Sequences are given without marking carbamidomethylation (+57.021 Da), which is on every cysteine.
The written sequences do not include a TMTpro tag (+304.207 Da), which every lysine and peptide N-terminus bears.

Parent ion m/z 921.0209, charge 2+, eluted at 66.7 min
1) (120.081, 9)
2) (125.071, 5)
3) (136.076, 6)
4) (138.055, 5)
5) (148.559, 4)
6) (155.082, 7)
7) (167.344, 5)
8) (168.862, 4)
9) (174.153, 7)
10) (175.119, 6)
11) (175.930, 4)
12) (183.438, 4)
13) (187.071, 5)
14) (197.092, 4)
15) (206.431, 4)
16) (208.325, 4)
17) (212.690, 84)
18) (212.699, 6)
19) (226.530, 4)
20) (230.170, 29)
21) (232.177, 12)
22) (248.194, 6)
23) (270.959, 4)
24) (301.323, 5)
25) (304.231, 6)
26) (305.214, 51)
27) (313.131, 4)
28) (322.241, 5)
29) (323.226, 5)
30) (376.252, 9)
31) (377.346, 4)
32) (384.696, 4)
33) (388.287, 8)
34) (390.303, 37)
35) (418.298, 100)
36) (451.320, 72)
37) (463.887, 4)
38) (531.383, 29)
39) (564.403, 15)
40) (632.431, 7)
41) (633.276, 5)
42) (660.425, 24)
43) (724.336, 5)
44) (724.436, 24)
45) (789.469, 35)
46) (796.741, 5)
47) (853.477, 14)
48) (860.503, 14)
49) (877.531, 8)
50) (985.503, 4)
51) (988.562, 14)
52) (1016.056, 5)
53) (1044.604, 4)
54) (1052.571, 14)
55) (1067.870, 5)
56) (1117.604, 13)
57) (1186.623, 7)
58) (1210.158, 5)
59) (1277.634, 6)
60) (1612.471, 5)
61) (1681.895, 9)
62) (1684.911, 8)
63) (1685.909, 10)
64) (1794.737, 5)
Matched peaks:
451.320 y1
564.403 y2
724.436 y3
853.477 y4
1052.571 y6
418.298 b1
531.383 b2
660.425 b3
789.469 b4
860.503 b5
988.562 b6
1117.604 b7
1277.634 b8
390.303 a1
632.431 a3
305.214 tag ion
Best hit: LLEEAQECLK (confident, 99%)
Mods: only the fixed ones | Calculated mass: 1840.0261 Da | Protein match: Centromere/kinetochore protein zw10 homolog (Zw10, Q4V8C2) | Organism: Rattus norvegicus | Measured neutral mass: 1840.027 Da | Stretches of unproven order: none

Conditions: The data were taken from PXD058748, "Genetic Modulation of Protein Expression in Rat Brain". The origin of the sample is Rattus norvegicus. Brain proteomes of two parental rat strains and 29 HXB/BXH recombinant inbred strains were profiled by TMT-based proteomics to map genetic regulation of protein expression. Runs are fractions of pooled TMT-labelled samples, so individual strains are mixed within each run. Sample details: material: whole brain. Digestion: trypsin. Fragmentation was carried out by HCD, with Orbitrap Fusion as the instrument.